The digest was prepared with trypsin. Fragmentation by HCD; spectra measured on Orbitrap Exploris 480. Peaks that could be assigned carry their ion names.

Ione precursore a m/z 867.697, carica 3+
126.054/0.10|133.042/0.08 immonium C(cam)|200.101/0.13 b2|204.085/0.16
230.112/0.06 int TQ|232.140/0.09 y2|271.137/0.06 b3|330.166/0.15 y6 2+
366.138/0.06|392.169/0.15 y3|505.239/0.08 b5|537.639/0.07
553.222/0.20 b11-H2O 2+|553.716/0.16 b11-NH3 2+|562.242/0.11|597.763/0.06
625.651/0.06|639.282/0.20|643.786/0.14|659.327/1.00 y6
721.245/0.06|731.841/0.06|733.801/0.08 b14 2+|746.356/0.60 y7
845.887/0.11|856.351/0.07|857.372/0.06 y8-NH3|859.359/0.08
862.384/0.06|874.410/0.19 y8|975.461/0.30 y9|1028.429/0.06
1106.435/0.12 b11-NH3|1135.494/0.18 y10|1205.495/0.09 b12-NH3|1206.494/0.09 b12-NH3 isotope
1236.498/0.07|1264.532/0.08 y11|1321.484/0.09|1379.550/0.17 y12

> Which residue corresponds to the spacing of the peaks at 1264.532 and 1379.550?
A residue mass of 115.027, that of aspartate (D), matches the observed gap of 115.018.

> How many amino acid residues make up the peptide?
Its length is 24 residues.

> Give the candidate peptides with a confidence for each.
QAAPHGASC[+57.0215]QDVDEC[+57.0215]TQSPGLC[+57.0215]GR
Confidence in the match: 99%
Alternatives: none in contention